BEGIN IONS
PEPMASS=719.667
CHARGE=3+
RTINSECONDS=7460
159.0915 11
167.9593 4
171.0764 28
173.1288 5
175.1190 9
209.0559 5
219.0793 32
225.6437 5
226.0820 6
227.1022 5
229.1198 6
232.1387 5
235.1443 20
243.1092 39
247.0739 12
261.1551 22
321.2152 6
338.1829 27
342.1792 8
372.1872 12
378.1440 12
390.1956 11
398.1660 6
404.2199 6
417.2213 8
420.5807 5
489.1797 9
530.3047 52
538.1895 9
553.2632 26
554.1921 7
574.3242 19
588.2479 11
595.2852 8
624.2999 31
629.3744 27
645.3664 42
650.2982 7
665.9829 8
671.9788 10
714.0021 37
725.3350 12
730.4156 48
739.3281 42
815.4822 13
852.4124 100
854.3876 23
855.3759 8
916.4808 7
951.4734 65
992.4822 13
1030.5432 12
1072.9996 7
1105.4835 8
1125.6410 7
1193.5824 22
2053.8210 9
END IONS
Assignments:
  261.16 y2
  342.18 NQV internal
  372.19 y3-H2O
  390.20 y3
  489.18 DMNQ internal
  553.26 y4
  624.30 y5
  739.33 y6
  852.41 y7
  951.47 y8
  1193.58 y10
Leading candidate: [+43.0058]-FFSHRDMNQVLDAYENK
Conf.: 0.99
Modified residues: carbamylation on the N-terminus; Monoisotopic mass: 2155.9745 Da; Intensity explained: 34%; Bond coverage: 8 of 16; Neutral mass: 2155.979 Da

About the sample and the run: The sample comes from Homo sapiens. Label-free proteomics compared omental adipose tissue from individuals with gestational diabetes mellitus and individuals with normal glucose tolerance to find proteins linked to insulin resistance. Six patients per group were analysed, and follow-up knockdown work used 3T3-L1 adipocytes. Omental adipose tissue proteins were digested, 15 µg loaded per run, and analysed by label-free LC-MS/MS on a Q Exactive. Dissociation method: HCD.